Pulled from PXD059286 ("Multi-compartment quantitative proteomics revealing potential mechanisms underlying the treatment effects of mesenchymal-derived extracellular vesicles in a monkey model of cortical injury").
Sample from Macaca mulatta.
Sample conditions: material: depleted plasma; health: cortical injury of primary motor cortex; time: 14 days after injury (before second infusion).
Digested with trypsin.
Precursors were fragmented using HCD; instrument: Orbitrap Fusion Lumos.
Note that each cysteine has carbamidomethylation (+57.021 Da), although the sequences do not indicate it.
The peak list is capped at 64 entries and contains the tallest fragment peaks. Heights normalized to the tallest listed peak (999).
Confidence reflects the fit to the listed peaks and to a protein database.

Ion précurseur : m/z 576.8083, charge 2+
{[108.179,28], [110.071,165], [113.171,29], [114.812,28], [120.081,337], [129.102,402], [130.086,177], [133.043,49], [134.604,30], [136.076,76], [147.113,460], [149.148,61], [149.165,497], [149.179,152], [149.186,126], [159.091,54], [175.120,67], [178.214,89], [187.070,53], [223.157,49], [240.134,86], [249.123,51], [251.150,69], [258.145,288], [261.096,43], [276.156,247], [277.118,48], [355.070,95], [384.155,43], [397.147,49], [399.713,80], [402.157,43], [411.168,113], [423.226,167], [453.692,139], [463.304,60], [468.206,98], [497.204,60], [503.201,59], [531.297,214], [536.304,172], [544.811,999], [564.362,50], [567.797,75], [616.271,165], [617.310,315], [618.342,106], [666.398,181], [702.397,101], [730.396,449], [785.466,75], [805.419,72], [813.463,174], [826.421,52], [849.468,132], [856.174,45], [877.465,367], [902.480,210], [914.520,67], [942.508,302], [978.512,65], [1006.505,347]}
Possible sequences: {"M[+15.9949]RDVVLFEK": "99%"}
Mods: oxidation on M1 | Chemical formula: C51H85N13O15S | Calculated monoisotopic mass: 1151.6009 Da | Precursor error: +1.0 ppm | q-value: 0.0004 | Protein's organism: Macaca mulatta | Residues the ladder does not order: M1-R2, D3-V5
Matched peaks: 147.11 y1, 276.16 y2, 423.23 y3, 536.30 y4, 849.47 y7, 617.31 b5, 730.40 b6, 877.47 b7, 1006.51 b8, 129.10 y1-H2O, 130.09 y1-NH3, 258.15 y2-H2O, 618.34 y5-NH3, 666.40 b6-CH4SO, 813.46 b7-CH4SO, 942.51 b8-CH4SO, 702.40 a6, 978.51 a8, 544.81 precursor-CH4SO 2+, 567.80 precursor-H2O 2+, 120.08 Imm-F